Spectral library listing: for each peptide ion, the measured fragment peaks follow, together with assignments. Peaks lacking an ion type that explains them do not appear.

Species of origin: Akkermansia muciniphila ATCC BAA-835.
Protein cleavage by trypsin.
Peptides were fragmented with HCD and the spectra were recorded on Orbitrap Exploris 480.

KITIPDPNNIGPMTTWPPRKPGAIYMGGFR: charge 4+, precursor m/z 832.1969
1167.101 | 8 "y21++"
1163.646 | 10 "b11+"
1110.571 | 100 "y20++"
1106.618 | 9 "b10+"
1102.055 | 5 "y20-NH3++"
1089.608 | 5 "b10-NH3+"
1082.061 | 39 "y19++"
1033.537 | 12 "y18++"
993.539 | 25 "b9+"
968.007 | 23 "y17++"
957.488 | 12 "y26+++"
917.485 | 20 "y16++"
886.790 | 15 "y24+++"
879.494 | 9 "b8+"
866.959 | 21 "y15++"
773.921 | 57 "y14++"
740.712 | 13 "y20+++"
730.334 | 6 "y6+"
725.394 | 5 "y13++"
721.709 | 12 "y19+++"
668.399 | 17 "b6+"
651.310 | 8 "internal PDPNNI"
538.223 | 8 "internal PDPNN"
516.288 | 6 "y14+++"
497.272 | 10 "b9++"
456.319 | 23 "b4+"
428.324 | 9 "a4+"
242.186 | 7 "b2+"
175.119 | 11 "y1+"
159.091 | 6 "immonium W"
136.076 | 18 "immonium Y"
ID confidence: fairly confident, 90%